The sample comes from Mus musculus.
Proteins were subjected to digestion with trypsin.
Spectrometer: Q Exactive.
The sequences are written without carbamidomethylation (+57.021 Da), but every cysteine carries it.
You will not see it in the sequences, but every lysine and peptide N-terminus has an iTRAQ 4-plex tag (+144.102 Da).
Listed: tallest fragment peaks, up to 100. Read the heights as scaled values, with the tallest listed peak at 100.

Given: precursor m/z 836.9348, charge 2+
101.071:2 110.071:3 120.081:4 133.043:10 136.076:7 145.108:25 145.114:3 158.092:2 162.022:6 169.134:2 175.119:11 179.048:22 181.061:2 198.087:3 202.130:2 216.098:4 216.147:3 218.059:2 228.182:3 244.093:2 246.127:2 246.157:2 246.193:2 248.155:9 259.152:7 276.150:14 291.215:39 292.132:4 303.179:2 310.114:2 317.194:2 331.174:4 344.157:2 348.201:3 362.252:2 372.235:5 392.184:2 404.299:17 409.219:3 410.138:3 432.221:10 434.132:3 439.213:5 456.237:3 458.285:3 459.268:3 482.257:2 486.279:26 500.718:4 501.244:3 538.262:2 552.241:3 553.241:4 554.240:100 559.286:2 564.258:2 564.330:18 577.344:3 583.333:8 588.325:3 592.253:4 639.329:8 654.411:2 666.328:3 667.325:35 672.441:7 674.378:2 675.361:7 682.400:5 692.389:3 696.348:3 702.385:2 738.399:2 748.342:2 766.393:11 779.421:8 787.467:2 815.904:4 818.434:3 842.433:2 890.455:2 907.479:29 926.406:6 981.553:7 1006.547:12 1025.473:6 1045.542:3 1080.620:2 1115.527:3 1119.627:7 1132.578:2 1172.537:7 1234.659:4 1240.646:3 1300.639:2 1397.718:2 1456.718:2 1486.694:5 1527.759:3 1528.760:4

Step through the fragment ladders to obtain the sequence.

The precursor sits at m/z 836.9348 with charge 2+, so the neutral mass is 1671.855 Da.

y ladder from the C-terminus, baseline water + proton = 19.018:
y1 291.215: +272.197 = K(+144.10)
y2 404.299: +113.084 = L/I
y3 564.330: +160.031 = C(+57.02)
y4 692.389: +128.059 = Q
y5 779.421: +87.032 = S
y? 907.479: +128.058 = possibly Q, or A + G (order not shown)
y? 1006.547: +99.068 = V
y? 1119.627: +113.080 = L/I
y? 1234.659: +115.032 = D
y? 1397.718: +163.059 = Y
Beyond the last y ion, up to the whole peptide (MH+): 275.14 = M with the terminal +144.10

b ladder as read from the N-terminus, with a proton (1.007) as the base:
b1 276.150: +275.143 = M with the terminal +144.10
b2 439.213: +163.063 = Y
b3 554.240: +115.027 = D
b4 667.325: +113.085 = L/I
b5 766.393: +99.068 = V

These singly charged ions give only part of the sequence: MYDLV[128.058 Da]SQCLK. Each L may be isoleucine.

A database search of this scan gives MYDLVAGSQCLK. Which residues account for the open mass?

The gap of 128.058 is AG, calculated 128.059.
The peptide's calculated mass is 1671.857 Da.

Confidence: almost certain
Labelled peaks: [(554.240, "b3"), (291.215, "y1"), (667.325, "b4"), (907.479, "y7"), (145.108, "intact tag"), (564.330, "y3"), (404.299, "y2"), (276.150, "b1"), (1006.547, "y8"), (766.393, "b5"), (133.043, "immonium C(cam)"), (248.155, "a1"), (639.329, "a4"), (779.421, "y5"), (136.076, "immonium Y"), (1119.627, "y9"), (675.361, "y4-NH3"), (439.213, "b2"), (216.098, "internal-SQ"), (1234.659, "y10"), (692.389, "y4"), (818.434, "y6-H2O"), (198.087, "internal-SQ-H2O"), (1397.718, "y11"), (738.399, "a5"), (674.378, "y4-H2O"), (344.157, "internal-AGSQ"), (392.184, "internal-YDL"), (890.455, "y7-NH3"), (101.071, "immonium Q")]